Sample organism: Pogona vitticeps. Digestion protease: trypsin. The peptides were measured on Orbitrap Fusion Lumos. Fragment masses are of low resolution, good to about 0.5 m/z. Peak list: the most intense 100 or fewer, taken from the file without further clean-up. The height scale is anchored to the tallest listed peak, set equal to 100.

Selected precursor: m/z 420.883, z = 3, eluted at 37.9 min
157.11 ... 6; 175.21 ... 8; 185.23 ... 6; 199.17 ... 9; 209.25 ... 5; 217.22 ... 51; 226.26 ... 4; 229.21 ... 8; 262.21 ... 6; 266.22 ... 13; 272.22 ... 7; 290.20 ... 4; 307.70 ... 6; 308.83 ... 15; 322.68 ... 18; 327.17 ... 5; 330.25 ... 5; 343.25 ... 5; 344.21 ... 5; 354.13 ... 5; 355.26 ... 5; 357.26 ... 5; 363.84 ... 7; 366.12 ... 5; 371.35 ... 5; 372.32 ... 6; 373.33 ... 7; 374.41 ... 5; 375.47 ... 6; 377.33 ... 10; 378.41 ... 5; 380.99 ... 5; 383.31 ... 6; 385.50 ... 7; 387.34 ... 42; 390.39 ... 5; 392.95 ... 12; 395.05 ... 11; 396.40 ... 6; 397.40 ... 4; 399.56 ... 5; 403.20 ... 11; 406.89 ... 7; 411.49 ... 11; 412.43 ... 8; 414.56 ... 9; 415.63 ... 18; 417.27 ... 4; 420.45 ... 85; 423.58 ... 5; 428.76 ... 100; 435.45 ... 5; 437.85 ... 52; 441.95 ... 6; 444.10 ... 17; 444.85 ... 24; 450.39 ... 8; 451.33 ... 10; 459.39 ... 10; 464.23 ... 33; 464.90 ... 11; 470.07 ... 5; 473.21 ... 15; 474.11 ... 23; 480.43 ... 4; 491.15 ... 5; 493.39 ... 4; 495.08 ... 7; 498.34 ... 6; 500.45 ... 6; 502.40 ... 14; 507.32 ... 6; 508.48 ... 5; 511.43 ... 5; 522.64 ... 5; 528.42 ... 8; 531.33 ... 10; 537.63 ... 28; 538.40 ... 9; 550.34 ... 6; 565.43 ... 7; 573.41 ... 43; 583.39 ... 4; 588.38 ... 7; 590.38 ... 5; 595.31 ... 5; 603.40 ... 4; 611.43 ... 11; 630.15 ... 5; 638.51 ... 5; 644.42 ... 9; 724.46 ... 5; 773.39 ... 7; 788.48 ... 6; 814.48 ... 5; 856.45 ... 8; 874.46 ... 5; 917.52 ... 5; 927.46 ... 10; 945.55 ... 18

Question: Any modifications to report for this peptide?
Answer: Negative.

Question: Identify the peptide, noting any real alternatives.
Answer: {"HAQHGLETAVPT": "99%"}

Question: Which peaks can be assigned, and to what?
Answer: 199.17 -> y2-H2O, 209.25 -> b2, 217.22 -> y2, 266.22 -> b5++, 322.68 -> b6++, 387.34 -> y4, 428.76 -> b8-H2O++, 437.85 -> b8++, 464.23 -> b9-H2O++, 473.21 -> b9++, 474.11 -> b4, 531.33 -> b5, 644.42 -> b6, 773.39 -> b7, 874.46 -> b8, 927.46 -> b9-H2O, 945.55 -> b9

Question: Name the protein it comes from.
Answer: Protein scribble homolog isoform X1 (SCRIB, A0ABM5GD81), residues 1937 to 1948.